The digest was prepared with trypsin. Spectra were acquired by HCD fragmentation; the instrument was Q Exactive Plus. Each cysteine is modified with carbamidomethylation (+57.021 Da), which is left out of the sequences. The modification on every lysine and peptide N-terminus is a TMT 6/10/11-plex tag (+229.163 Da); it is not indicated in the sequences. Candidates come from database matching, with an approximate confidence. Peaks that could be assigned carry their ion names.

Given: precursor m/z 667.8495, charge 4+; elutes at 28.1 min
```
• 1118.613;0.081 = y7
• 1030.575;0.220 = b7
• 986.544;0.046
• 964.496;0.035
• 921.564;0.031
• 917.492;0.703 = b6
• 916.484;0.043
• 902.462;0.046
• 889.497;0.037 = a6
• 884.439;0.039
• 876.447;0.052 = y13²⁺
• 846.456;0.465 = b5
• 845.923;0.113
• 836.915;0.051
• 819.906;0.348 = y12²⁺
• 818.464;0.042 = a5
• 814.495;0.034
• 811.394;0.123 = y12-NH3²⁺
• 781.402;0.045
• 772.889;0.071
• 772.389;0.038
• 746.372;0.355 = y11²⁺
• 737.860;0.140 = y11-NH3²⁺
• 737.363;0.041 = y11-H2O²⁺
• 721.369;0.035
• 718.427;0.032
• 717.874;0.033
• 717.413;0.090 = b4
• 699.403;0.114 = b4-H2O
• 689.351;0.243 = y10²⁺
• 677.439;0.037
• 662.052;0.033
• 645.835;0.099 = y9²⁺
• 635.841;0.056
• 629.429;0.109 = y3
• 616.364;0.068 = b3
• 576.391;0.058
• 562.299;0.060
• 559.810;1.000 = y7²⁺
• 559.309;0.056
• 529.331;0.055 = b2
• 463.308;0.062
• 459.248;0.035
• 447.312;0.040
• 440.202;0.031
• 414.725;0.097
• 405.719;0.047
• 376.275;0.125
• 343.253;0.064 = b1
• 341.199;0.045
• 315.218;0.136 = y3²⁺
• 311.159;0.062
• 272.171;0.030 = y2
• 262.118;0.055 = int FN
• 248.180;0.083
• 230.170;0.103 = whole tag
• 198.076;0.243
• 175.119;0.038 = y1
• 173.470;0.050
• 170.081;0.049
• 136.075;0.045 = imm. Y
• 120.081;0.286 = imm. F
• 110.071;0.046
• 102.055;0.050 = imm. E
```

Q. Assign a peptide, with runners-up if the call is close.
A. IWSTEAIFNSGDPNYDKPR
Reliability: very strong
Alternatives: none found

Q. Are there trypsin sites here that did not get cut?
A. Count: 0.

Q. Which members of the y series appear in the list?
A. y1, y2, y3, y7, y9, y10, y11, y12 and y13.